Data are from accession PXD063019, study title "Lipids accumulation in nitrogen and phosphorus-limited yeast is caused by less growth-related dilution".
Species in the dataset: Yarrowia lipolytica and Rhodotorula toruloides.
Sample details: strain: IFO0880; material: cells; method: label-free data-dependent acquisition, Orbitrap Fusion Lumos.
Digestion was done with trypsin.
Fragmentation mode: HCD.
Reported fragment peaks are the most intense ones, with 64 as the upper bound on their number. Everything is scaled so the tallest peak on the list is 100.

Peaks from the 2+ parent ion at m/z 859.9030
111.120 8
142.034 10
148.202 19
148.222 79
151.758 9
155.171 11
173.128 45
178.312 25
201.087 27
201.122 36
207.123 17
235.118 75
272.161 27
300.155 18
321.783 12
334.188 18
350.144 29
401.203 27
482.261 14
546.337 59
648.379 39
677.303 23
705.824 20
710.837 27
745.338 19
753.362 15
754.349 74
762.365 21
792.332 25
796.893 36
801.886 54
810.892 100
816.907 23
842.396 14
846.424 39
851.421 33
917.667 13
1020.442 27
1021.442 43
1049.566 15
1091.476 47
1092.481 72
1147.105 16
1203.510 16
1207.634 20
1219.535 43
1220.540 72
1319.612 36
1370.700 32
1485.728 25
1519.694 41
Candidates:
1. TVAEVQADIDQMNER (0.99)
Modifications: none; Error: -1.6 ppm; Intensity explained: 19%; Bonds covered: 8 of 14; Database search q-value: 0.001
Assignments: [(173.128, "a2"), (201.122, "b2"), (272.161, "b3"), (401.203, "b4"), (482.261, "b5-18"), (677.303, "y5"), (792.332, "y6"), (1020.442, "y8"), (1091.476, "y9"), (1219.535, "y10")]